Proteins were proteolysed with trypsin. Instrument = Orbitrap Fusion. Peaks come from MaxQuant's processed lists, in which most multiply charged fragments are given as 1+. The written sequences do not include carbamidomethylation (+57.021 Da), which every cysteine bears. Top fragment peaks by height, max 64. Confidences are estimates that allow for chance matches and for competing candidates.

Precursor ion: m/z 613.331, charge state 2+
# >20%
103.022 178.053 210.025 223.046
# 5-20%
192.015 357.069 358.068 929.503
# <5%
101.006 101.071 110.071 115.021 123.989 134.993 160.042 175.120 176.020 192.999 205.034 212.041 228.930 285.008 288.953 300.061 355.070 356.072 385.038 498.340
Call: APQPEVVATASR
Reliability: toss-up
Alternative assignments: nothing close
Peak assignments:
929.503 y9
101.071 Imm-Q
175.120 y1